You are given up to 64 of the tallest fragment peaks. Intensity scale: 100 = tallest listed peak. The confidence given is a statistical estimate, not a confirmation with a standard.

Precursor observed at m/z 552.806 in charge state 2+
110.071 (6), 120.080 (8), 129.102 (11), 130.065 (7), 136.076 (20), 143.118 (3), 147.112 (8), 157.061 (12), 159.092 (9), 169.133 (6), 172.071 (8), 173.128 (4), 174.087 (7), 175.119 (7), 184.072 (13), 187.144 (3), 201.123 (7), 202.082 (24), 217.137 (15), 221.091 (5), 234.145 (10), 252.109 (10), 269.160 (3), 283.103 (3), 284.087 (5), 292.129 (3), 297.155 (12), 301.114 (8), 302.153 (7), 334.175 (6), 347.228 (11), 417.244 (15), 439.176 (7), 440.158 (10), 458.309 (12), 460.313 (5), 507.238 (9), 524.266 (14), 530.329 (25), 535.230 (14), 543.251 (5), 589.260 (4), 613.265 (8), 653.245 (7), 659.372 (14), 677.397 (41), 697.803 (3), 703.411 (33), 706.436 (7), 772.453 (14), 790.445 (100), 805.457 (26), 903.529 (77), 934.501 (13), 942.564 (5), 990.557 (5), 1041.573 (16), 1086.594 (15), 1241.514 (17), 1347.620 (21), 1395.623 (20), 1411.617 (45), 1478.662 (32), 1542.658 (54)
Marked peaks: 790.445 [y7+], 903.529 [y8+], 703.411 [y6+], 202.082 [b2+], 184.072 [b2-H2O+], 297.155 [b3-H2O+], 129.102 [y1-H2O+], 347.228 [y3+], 234.145 [y2+], 159.092 [imm W], 147.112 [y1+], 174.087 [a2+], 460.313 [y4+], 990.557 [y9+]
Suggested sequence: [Carbamidomethyl]-GSLSGWILSK [80%]
Neutral mass: 1103.597 Da

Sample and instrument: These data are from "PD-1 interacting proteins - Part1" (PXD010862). The sample analysed here came from Mus musculus. Sample conditions: material: CD4+ effector T cells; extract: Strep-Tactin affinity purification of PD-1 complexes. Enzyme: trypsin. MS used: Orbitrap Fusion Lumos. Charge deconvolution was applied to those fragments whose charge was readable.